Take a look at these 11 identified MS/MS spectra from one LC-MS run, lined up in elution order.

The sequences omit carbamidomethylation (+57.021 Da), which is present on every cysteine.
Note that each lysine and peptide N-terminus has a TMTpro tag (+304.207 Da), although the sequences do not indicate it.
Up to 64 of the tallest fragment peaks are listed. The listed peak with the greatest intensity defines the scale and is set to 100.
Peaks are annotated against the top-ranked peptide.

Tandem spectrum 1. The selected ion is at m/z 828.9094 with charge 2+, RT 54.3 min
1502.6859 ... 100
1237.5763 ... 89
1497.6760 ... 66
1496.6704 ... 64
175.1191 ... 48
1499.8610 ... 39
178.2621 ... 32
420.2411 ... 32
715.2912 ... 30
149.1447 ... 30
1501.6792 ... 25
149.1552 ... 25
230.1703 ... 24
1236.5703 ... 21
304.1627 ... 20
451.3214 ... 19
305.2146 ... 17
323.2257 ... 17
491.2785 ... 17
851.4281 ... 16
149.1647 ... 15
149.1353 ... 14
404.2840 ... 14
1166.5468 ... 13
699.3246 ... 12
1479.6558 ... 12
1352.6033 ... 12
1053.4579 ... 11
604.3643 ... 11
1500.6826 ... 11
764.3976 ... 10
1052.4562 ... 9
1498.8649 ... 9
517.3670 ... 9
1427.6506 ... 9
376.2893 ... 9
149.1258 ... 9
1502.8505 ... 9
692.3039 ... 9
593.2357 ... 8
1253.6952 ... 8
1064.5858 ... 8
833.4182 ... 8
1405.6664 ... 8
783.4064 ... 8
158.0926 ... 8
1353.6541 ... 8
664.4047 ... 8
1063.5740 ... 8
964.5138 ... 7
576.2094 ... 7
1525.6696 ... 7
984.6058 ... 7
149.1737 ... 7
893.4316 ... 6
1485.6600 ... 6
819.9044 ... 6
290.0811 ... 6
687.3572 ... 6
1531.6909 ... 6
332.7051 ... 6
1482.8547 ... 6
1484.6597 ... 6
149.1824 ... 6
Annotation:
158.09	y1-17
175.12	y1
304.16	y2
305.21	intact tag
420.24	b1
491.28	b2
576.21	y4-17
593.24	y4
604.36	b3
692.30	y5
764.40	b4
819.90	prec-17^2
833.42	b5-18
851.43	b5
964.51	b6
1052.46	y8
1053.46	y8 isotope
1063.57	b7
1064.59	b7 isotope
1236.57	y10
1237.58	y10 isotope
Possible identities:
* DALCSIVCEER at M+1	0.99

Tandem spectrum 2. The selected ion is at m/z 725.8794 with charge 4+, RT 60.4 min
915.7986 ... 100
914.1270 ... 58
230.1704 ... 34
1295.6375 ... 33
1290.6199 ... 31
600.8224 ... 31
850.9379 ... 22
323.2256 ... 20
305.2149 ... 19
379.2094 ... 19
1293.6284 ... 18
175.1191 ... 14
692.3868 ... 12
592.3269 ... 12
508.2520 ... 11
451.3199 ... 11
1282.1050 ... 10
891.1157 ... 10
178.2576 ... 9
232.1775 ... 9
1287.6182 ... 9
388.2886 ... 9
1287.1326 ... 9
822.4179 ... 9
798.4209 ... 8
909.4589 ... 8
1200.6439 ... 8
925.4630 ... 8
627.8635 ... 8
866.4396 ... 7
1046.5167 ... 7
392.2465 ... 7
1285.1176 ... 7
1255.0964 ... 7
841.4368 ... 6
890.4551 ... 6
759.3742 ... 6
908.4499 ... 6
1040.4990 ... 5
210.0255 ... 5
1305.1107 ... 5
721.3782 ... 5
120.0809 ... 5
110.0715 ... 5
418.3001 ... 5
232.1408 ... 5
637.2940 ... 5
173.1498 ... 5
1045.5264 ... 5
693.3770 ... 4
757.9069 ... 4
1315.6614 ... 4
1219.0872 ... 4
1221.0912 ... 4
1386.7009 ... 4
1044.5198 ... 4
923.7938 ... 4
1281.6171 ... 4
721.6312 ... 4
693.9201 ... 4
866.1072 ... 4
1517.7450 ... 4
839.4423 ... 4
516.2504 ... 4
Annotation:
120.08	imm F
175.12	y1
232.14	y2
305.21	intact tag
379.21	y3
392.25	b1
508.25	y4
592.33	b3
600.82	y7^2
627.86	b6^2
637.29	y5
692.39	b7^2
693.38	b4
721.38	prec-18^4
721.63	prec-18^4 isotope
757.91	b8^2
759.37	y10^2
798.42	b13^3
822.42	b5
841.44	b14^3
850.94	b10^2
890.46	b15^3
909.46	b16^3
1200.64	y7
1315.66	y8
1386.70	y9
1517.75	y10
Possible identities:
* SAETEKEMAN(deam)MKEEFGR	0.99

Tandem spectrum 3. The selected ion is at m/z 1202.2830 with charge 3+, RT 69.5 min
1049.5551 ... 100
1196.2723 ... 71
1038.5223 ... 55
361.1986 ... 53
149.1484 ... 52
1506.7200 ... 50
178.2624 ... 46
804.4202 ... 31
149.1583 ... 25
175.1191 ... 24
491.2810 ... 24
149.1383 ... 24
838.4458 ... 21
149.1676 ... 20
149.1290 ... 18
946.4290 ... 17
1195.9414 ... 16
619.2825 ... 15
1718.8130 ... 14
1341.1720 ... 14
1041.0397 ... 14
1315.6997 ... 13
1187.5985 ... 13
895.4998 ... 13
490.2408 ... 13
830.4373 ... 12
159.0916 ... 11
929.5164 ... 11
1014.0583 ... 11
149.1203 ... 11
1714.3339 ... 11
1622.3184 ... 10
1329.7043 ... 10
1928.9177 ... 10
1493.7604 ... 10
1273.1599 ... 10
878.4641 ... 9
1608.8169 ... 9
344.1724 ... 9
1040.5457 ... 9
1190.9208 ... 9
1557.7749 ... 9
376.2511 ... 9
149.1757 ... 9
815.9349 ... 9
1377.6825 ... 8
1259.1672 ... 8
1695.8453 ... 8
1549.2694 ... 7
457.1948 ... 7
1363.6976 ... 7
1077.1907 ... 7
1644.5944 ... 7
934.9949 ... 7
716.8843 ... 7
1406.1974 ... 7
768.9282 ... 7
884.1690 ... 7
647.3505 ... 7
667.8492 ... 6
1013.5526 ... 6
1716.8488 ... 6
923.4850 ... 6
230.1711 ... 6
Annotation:
159.09	imm W
175.12	y1
344.17	y2-17
361.20	y2
376.25	b1
457.19	PTEE internal
490.24	y3
491.28	b2
619.28	y4
716.88	b10^2
838.45	b12^2
878.46	b13-17^2
895.50	a5
923.49	b5
934.99	b14-17^2
946.43	y7
1038.52	y27^3
1040.55	b16-18^2
1041.04	b16-17^2
1049.56	b16^2
1195.94	prec-18^3
1196.27	prec-17^3
1273.16	b21^2
1329.70	b22^2
1341.17	y24^2
1506.72	y13
1549.27	b26-17^2
1622.32	b27^2
1718.81	y15
Possible identities:
* ADFREPNAQVSRPIPDIGGGYIPTEEEWR at M+1	0.90

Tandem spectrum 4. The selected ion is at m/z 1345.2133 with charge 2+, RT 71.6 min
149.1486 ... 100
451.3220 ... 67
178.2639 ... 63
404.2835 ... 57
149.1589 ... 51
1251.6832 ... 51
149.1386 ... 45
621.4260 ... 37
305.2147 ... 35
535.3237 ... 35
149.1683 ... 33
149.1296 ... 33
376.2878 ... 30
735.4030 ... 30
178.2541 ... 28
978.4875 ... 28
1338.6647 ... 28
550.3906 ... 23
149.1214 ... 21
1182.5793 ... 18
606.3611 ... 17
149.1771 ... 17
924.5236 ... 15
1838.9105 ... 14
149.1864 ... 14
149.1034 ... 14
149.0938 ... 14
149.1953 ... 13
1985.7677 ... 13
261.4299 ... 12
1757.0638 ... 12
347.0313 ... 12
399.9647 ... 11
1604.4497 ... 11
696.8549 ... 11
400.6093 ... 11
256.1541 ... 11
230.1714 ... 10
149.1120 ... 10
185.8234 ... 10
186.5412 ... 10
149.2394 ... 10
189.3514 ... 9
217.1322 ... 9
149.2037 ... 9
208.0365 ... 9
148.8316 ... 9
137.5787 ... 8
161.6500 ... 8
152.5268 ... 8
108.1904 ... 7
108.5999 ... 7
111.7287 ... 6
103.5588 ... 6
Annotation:
305.21	intact tag
376.29	a1
404.28	b1
451.32	y1
535.32	b2
550.39	y2
606.36	b3
621.43	y3
735.40	b4
978.49	b6
1182.58	b8
1251.68	y9
1338.66	b10
Possible identities:
* VMAENEFGVGVPTETSDAVK at M+1	0.99

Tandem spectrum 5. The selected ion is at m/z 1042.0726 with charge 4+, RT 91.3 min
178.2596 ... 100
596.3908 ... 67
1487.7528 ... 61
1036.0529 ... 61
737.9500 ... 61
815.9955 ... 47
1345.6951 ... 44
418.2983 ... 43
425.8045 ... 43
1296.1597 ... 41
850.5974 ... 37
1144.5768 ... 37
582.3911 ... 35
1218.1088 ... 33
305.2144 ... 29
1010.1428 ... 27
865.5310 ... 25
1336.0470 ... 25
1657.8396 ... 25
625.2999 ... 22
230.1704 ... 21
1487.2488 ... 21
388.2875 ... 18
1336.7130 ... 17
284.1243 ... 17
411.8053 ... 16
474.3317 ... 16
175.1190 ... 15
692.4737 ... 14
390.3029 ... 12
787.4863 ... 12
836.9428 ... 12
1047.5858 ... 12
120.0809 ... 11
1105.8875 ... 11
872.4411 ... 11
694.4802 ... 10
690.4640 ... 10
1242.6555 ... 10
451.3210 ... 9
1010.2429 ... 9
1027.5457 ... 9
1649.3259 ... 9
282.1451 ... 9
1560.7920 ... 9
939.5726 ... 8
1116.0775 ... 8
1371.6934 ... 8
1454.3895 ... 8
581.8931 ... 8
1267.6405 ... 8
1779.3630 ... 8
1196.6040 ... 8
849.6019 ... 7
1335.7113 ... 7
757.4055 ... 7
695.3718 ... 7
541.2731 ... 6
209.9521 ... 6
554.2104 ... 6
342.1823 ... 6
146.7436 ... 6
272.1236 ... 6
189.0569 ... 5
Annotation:
120.08	imm F
175.12	y1
272.12	DVG internal
284.12	PAD internal
305.21	intact tag
342.18	PPF internal
390.30	a1
418.30	b1
425.80	b2^2
474.33	b3^2
596.39	b5^2
625.30	PPFPAD internal
737.95	b8^2
787.49	b9^2
816.00	b10^2
836.94	y15^2
850.60	b2
865.53	b11^2
872.44	y7-17
1027.55	y19-17^2
1036.05	y19^2
1047.59	b14^2
1116.08	y20^2
1144.58	y21^2
1218.11	y22^2
1242.66	y11-17
1267.64	y23^2
1296.16	y24^2
1345.70	y25^2
1371.69	y12-17
1487.25	y28^2
1487.75	y28^2 isotope
1560.79	y29^2
1649.33	y31-17^2
1657.84	y31^2
Possible identities:
* LKPPFPADVGVFGCPTTVANVETVAVSPTICRR at M+1	0.90

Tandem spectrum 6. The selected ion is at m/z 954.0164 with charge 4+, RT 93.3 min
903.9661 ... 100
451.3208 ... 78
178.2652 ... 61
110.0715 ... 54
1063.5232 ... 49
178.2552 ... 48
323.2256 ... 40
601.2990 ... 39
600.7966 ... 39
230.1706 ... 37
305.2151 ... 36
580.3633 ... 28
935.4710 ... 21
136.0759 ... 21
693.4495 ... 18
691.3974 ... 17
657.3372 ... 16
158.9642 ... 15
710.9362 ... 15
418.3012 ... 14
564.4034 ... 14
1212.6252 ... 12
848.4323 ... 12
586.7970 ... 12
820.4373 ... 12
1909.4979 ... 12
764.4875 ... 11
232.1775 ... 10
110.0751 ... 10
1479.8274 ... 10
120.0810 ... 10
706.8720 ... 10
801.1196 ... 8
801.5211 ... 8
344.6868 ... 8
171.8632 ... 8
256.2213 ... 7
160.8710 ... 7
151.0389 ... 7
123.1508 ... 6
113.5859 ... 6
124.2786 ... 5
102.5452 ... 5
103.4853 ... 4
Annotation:
110.07	imm H
305.22	intact tag
418.30	b1
451.32	y1
564.40	y2
600.80	b8^2
601.30	b8^2 isotope
657.34	b9^2
691.40	b4
693.45	y3
706.87	b10^2
764.49	y4
820.44	b5
935.47	b6
1063.52	b7
Possible identities:
* LDSAEDQHLVEMEDTLNKLQEAEIK at M+2	0.95

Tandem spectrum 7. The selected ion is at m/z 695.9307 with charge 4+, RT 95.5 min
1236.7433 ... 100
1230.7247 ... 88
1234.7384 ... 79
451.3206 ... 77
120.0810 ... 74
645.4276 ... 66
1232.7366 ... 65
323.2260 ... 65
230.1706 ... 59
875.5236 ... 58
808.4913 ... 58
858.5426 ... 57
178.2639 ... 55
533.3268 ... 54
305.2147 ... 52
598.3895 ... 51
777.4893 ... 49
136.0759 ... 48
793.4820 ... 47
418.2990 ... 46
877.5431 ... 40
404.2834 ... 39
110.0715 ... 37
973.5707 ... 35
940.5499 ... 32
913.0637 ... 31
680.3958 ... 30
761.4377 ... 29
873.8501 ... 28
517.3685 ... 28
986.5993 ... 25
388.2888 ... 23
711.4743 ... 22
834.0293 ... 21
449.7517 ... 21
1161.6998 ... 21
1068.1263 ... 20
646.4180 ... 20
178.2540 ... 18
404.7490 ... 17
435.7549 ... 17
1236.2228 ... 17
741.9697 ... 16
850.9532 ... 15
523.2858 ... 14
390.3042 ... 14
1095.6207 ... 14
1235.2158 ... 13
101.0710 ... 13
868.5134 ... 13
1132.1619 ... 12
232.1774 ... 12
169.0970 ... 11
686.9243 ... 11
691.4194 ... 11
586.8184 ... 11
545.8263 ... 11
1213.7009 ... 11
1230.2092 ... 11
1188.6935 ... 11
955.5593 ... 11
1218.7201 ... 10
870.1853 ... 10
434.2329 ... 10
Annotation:
101.07	imm Q
120.08	imm F
136.08	imm Y
305.21	intact tag
404.28	b1
451.32	y1
517.37	b2
645.43	b3
691.42	prec-17^4
741.97	y8^2
777.49	y9^2
808.49	b4
834.03	y10^2
877.54	y11^2
913.06	y12^2
955.56	b5
986.60	y13^2
1068.13	y14^2
1095.62	b7-18
1132.16	y15^2
1188.69	y16^2
Possible identities:
* VIQYFASIAAIGDRSKK at M+1	0.90

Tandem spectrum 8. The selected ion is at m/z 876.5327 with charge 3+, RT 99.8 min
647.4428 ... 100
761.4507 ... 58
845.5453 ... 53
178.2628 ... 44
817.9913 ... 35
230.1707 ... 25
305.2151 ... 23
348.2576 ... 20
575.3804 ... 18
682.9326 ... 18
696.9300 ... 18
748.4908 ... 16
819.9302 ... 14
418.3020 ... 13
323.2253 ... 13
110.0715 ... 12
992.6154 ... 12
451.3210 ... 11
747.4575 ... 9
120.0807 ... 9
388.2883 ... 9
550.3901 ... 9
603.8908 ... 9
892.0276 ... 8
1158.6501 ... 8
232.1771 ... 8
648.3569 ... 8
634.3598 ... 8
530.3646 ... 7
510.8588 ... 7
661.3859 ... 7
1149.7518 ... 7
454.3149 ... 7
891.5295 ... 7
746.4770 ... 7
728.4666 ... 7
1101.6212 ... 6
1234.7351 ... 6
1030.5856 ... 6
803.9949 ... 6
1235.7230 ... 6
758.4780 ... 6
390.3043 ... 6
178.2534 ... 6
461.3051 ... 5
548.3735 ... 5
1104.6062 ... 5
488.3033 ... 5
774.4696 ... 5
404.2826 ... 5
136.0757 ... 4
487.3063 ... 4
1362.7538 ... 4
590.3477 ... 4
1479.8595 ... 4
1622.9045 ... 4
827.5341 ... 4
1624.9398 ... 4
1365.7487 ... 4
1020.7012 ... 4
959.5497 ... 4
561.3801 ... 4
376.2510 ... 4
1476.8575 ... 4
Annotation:
120.08	imm F
305.22	intact tag
390.30	a1
418.30	b1
454.31	b3^2
510.86	b4^2
530.36	PK internal
550.39	y2
575.38	b5^2
603.89	b6^2
647.44	y3
696.93	b7^2
728.47	PTPK internal
748.49	y4
761.45	b8^2
817.99	b9^2
827.53	y5-18
845.55	y5
891.53	b10^2
892.03	b10^2 isotope
992.62	y6
1020.70	b4
1030.59	b13-17^2
1149.75	b5
1234.74	y8
Possible identities:
* IGKLEGWELFPTPKV at M+1	0.99

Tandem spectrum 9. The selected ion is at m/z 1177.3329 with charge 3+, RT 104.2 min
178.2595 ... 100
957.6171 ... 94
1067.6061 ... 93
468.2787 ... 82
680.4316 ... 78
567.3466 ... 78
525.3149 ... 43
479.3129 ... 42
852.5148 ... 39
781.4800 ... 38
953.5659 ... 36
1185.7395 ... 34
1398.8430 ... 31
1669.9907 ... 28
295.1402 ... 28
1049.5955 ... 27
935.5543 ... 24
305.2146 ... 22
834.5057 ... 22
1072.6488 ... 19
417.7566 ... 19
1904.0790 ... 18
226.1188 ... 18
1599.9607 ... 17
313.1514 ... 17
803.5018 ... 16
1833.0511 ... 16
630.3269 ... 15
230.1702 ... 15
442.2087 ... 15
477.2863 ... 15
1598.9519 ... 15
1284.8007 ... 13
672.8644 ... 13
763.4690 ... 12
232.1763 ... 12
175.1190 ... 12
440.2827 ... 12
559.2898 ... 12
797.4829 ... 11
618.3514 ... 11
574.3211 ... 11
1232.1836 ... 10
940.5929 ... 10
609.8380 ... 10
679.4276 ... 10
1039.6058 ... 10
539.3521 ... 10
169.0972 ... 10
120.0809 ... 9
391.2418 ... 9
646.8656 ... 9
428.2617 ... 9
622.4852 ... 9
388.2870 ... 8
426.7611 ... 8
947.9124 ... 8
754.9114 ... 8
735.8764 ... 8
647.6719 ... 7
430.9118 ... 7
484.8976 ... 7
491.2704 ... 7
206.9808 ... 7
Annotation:
120.08	imm F
169.10	PA internal
175.12	y1
226.12	PAG internal
295.14	TNP-18 internal
305.21	intact tag
313.15	TNP internal
428.26	y4
440.28	a1
468.28	b1
479.31	y6^2
525.31	y5
539.35	a2
559.29	PAGSFV internal
567.35	b2
680.43	b3
763.47	b4-18
781.48	b4
834.51	b5-18
852.51	b5
935.55	b6-18
940.59	y6-17
953.57	b6
957.62	y6
1039.61	a7
1049.60	b7-18
1067.61	b7
1072.65	y7
1185.74	y8
1284.80	y9
1398.84	y10
1598.95	y12
1599.96	y12 isotope
1669.99	y13
1833.05	y14
1904.08	y15
Possible identities:
* YVITATNPAGSFVAYATVNVLDKPGPVR at M+1	0.99

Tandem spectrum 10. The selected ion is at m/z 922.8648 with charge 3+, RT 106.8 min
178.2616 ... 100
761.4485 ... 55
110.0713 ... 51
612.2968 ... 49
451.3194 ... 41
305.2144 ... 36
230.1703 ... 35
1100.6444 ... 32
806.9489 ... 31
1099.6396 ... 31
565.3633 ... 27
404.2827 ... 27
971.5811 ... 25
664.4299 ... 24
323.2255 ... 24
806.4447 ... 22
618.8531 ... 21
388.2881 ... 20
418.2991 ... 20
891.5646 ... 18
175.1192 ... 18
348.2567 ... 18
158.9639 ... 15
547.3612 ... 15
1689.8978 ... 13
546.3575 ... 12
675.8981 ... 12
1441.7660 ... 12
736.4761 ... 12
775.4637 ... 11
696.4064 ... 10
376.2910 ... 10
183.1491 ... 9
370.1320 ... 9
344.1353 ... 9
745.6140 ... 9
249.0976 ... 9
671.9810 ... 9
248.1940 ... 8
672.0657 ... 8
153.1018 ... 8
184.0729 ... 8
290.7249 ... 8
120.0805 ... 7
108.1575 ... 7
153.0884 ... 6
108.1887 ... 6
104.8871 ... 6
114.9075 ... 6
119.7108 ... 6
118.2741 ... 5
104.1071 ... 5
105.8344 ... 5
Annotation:
110.07	imm H
120.08	imm F
305.21	intact tag
418.30	b1
451.32	y1
546.36	b2
547.36	b2 isotope
565.36	y2
618.85	b8^2
664.43	y3
761.45	b4
775.46	y4-17
806.44	b11^2
806.95	b11^2 isotope
891.56	y5
971.58	b6
1099.64	b7
1100.64	b7 isotope
Possible identities:
* LQTNPLQHLFDVYVQVNK at M+2	0.99

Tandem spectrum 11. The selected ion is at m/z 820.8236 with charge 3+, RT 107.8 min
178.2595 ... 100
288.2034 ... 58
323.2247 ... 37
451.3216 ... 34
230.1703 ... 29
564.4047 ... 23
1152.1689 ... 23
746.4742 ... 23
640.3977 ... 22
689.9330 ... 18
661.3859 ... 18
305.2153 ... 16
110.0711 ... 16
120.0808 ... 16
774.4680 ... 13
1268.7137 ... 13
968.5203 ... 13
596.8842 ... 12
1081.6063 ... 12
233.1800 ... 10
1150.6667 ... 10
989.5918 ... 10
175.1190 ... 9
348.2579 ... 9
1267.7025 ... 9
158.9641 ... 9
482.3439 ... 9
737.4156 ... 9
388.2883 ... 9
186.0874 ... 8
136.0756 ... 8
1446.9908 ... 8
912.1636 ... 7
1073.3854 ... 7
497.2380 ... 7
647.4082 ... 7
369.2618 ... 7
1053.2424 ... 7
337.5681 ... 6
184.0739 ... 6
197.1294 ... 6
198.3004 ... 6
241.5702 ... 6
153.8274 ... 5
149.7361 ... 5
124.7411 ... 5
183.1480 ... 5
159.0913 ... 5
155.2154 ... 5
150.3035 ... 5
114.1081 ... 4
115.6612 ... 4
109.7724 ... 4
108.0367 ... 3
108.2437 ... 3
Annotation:
120.08	imm F
136.08	imm Y
175.12	y1
288.20	y2
305.22	intact tag
369.26	b1^2
482.34	b3^2
596.88	b5^2
640.40	b6^2
689.93	b7^2
746.47	b8^2
968.52	y8
1081.61	y9
1267.70	y11
1268.71	y11 isotope
Possible identities:
* KLLNDSVLFLAAYDLR at M+1	0.99

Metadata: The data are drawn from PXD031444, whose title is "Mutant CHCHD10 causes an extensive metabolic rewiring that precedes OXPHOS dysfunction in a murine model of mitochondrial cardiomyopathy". Origin (species): Mus musculus. The sample: material: heart. Proteins were cut into peptides with trypsin. MS/MS on Orbitrap Fusion Lumos, fragmentation by HCD.